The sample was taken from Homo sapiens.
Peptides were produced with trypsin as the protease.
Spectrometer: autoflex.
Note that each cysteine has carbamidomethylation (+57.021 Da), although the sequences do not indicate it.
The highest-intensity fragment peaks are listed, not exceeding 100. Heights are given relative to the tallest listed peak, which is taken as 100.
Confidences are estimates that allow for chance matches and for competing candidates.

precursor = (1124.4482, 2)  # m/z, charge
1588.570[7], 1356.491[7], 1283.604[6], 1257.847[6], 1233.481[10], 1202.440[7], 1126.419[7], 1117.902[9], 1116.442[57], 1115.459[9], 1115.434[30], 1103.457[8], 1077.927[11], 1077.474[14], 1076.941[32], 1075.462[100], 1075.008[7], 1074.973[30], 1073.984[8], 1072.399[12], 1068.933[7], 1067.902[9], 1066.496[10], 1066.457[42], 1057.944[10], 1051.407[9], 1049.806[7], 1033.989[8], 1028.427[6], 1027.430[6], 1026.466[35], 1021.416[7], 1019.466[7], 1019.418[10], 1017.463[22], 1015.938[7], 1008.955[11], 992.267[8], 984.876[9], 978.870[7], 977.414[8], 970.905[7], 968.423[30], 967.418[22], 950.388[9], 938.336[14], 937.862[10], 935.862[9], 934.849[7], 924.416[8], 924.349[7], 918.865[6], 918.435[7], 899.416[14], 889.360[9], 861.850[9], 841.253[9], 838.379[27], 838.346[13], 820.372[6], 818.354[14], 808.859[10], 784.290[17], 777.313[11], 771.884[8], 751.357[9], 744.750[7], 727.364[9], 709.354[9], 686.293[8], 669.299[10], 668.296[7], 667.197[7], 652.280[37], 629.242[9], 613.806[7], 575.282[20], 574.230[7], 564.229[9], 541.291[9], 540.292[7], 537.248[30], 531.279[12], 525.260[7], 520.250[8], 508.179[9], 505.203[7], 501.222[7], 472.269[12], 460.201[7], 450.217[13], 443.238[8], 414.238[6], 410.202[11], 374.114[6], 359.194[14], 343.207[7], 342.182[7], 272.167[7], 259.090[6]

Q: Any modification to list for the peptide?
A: Yes, the peptide is modified: phosphorylation on S4 and phosphorylation on S9.

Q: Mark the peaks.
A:
* 450.22 = y4
* 537.25 = y5
* 652.28 = y6
* 751.36 = y7
* 838.38 = y8
* 967.42 = y9
* 1066.50 = y10
* 1233.48 = y11
* 861.85 = y15++
* 359.19 = b3
* 1051.41 = b18++
* 820.37 = y8-H2O
* 950.39 = y9-NH3
* 508.18 = b4-H2O
* 575.28 = b5-H3PO4
* 784.29 = b6-H2O
* 818.35 = b7-H3PO4
* 934.85 = b16-NH3++
* 1075.46 = precursor-H3PO4++
* 1115.43 = precursor-H2O++

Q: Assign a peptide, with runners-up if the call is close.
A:
  ETKS(+79.97)FENVS(+79.97)VESVDSSSEK - 95%

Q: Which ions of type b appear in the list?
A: b3 and b18.